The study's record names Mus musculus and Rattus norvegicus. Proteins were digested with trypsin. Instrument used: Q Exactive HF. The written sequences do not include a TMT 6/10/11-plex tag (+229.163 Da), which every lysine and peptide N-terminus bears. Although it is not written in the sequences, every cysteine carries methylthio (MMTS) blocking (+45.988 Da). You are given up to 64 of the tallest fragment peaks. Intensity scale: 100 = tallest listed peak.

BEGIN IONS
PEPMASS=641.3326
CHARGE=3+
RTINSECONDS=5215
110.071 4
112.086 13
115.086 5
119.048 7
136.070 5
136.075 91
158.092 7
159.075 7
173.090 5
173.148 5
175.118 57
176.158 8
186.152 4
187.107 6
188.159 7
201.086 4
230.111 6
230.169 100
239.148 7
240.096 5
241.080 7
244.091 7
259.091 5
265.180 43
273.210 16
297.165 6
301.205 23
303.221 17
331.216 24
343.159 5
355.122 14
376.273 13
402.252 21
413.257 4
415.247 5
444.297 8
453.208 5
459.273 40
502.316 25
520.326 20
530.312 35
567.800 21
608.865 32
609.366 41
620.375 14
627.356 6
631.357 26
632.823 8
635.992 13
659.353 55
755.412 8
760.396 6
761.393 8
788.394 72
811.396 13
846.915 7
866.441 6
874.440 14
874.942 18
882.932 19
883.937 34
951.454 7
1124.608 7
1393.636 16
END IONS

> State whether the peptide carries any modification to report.
No reportable modification.

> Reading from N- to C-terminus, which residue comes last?
The residue is arginine (R).

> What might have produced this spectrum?
ATGAEEYAQQDVVRR (0.99)

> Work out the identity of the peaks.
112.086 is imm. R-17, 136.075 is imm. Y, 158.092 is y1-17, 159.075 is internal TG, 173.090 is internal AE-28, 175.118 is y1, 201.086 is internal AE, 230.111 is internal TGA, 230.169 is tag ion, 241.080 is internal EE-18, 244.091 is internal QD, 259.091 is internal EE, 265.180 is y4^2+, 273.210 is a1, 301.205 is b1, 331.216 is y2, 343.159 is internal QDV, 402.252 is b2, 413.257 is y3-17, 459.273 is b3, 502.316 is a4, 530.312 is b4, 567.800 is y9^2+, 627.356 is y5-17, 631.357 is a5, 659.353 is b5, 755.412 is y6-17, 760.396 is a6, 788.394 is b6, 811.396 is y14^2+, 874.440 is b14^2+, 874.942 is b14^2+ M+1, 951.454 is b7, 1393.636 is b11

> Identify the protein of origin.
2',3'-cyclic-nucleotide 3'-phosphodiesterase (Cnp, P13233, Rattus norvegicus), residues 261 to 275.

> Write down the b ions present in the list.
b1, b2, b3, b4, b5, b6, b7, b11 and b14.

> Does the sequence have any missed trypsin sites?
1; cleavage was missed after R14.